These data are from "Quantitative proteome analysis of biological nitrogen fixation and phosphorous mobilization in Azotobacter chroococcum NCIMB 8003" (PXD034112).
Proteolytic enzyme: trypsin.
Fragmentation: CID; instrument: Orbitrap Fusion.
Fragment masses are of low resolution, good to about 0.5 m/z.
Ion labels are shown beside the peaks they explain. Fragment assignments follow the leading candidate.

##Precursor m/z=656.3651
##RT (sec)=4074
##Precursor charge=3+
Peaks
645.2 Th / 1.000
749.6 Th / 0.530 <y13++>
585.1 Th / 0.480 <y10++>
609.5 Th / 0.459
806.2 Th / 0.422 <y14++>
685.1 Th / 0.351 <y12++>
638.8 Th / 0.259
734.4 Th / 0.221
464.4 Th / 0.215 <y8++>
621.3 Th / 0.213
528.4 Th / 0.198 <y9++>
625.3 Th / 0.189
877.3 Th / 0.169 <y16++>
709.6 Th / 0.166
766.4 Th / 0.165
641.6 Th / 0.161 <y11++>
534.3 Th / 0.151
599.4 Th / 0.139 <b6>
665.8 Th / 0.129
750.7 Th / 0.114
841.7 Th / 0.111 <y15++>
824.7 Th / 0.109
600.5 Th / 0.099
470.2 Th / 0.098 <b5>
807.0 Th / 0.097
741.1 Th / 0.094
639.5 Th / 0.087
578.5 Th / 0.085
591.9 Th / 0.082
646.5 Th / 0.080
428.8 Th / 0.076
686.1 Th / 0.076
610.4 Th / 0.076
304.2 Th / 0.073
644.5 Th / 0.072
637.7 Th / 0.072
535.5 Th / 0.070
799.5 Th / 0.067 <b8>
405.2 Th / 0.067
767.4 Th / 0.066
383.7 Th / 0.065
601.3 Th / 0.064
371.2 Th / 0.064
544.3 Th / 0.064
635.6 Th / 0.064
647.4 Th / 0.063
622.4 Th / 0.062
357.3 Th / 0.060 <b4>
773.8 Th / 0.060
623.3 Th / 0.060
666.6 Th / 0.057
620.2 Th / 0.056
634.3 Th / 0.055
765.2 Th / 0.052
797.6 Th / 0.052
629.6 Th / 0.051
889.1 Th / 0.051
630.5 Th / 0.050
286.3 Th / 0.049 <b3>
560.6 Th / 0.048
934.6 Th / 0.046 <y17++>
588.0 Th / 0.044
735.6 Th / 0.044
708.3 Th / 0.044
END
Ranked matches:
* VDAALESLLQAPRDELAR 99%
Mods: none | Intensity explained: 36% | Backbone bonds with an ion: 10 of 17 | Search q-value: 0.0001 | Observed mass: 1966.073 Da